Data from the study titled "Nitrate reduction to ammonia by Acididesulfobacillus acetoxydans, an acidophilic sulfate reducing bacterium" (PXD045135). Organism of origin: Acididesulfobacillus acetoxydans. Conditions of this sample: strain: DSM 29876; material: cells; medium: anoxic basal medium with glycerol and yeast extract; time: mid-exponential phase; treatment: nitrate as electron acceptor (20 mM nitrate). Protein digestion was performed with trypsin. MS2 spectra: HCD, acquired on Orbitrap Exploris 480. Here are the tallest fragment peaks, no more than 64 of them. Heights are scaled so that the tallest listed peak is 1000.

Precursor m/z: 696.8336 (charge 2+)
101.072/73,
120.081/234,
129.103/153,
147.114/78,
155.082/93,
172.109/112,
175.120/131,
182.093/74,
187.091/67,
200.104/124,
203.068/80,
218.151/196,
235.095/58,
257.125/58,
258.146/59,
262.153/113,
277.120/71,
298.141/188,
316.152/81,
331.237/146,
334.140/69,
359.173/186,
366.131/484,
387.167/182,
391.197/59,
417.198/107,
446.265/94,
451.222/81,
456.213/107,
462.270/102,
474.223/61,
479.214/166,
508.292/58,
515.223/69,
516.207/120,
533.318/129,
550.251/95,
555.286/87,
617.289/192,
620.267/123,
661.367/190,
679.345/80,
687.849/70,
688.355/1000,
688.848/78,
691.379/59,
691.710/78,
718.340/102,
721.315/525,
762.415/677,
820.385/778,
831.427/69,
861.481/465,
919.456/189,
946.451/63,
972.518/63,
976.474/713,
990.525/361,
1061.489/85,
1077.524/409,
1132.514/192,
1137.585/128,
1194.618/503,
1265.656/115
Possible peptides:
#1 DSLTGVVTNDESR 99%
Mods: none; Formula: C55H93N17O25; Calculated mass: 1391.6529 Da; Precursor mass error: -0.1 ppm; Intensity explained: 33%; Bonds covered: 10 of 12; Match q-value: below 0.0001; Organism: Acididesulfobacillus acetoxydans; Neutral mass: 1391.653 Da; Order not shown by the fragments: D1-S2, N9-D10
Peaks accounted for:
  175.120 y1+
  262.153 y2+
  391.197 y3+
  620.267 y5+
  721.315 y6+
  820.385 y7+
  919.456 y8+
  976.474 y9+
  1077.524 y10+
  203.068 b2+
  316.152 b3+
  417.198 b4+
  474.223 b5+
  451.222 y8-H2O++
  298.141 b3-H2O+
  456.213 b5-H2O+
  555.286 b6-H2O+
  258.146 int. TGV
Probable second peptide in the scan: QAGFEVTQATVSR, charge 2, m/z 697.36; its peaks: b2+ 200.104, b3+ 257.125, y4+ 462.270, y6+ 661.367, y7+ 762.415, y8+ 861.481, y9+ 990.525, y11+ 1194.618, y12+ 1265.656